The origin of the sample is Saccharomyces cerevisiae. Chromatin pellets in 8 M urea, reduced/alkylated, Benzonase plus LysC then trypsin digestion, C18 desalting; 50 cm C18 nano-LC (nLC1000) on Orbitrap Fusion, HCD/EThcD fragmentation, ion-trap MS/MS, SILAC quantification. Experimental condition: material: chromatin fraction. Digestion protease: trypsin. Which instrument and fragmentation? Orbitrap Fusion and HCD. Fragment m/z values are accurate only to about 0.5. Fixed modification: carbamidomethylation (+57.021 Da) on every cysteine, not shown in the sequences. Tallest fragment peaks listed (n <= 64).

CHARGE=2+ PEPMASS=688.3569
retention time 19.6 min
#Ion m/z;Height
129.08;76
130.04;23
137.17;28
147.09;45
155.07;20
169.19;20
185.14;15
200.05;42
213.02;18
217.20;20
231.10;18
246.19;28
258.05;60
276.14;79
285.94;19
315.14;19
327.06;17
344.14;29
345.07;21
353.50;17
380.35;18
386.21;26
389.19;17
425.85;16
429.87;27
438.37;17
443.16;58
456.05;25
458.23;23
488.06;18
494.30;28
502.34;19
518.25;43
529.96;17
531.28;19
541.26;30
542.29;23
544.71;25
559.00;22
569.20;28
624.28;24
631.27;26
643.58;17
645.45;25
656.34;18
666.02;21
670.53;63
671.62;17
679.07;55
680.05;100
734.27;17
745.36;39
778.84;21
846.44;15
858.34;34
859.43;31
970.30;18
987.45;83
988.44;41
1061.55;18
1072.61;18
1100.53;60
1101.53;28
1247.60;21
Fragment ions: y1+ = 147.09, y2+ = 276.14, y3+ = 389.19, y4+ = 518.25, y6+ = 745.36, y7+ = 846.44, y9+ = 1061.55, y9++ = 531.28, y11+ = 1247.60, y11++ = 624.28, b3+ = 315.14, b8+ = 858.34, b8++ = 429.87, b9+ = 987.45, b9++ = 494.30, b10+ = 1100.53, y1-H2O+ = 129.08, b6+ or y5+ = 631.27, precursor-H2O++ = 679.07, b9+ isotope = 988.44, b10+ isotope = 1101.53
Candidate: KGESQTNIEIEK
Estimated confidence: almost certain, 99%
Modified residues: none
Formula: C57H98N16O23
Calculated monoisotopic mass: 1374.6991 Da
Error: +0.1 ppm
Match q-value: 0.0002
Protein: T-complex protein 1 subunit gamma (CCT3, P39077)
Order not fixed by the main ion series: G2-E3, S4-Q5, N7-I8